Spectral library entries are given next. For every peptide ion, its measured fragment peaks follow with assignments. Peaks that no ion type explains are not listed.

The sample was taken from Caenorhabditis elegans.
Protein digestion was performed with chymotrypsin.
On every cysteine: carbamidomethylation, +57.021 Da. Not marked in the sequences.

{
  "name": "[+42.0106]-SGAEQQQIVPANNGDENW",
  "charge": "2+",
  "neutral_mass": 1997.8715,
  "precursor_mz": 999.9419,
  "mz_values": [159.092,169.061,187.071,201.087,205.097,230.114,240.098,257.125,258.109,283.140,302.114,319.141,370.209,385.183,387.152,397.183,416.142,514.227,569.233,625.260,643.270,753.318,771.329,884.413,1016.410],
  "intensity_values": [14,16,13,8,7,20,47,36,100,21,9,7,9,19,50,10,9,12,31,15,32,8,40,18,31],
  "ion": ["imm(W)","b2-H2O","b2","internal AE","y1","a3","b3-H2O","internal QQ","b3","internal PAN","y2-NH3","y2","internal QQI","internal QQQ","b4","internal PANN","internal NGDE","internal EQQQ","internal PANNGD","b6-H2O","b6","b7-H2O","b7","b8","y9"]
}
Estimated confidence: near certain, 99%

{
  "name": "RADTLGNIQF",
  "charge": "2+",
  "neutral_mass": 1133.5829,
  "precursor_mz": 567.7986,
  "mz_values": [120.080,166.086,172.071,215.139,242.150,276.134,285.155,294.144,343.172,421.229,444.220,529.308,557.304,614.326,700.375,711.343,728.369,813.459,841.453,941.516,969.512],
  "intensity_values": [15,14,5,3,3,23,3,5,7,3,11,4,17,22,14,6,100,43,16,6,8],
  "ion": ["imm(F)","y1","internal GN","internal TL","internal IQ","y2-H2O","internal LGN","y2","b3","b8++","b4","a5","b5","b6","a7","b7-NH3","b7","a8","b8","a9","b9"]
}
Estimated confidence: near certain, 99%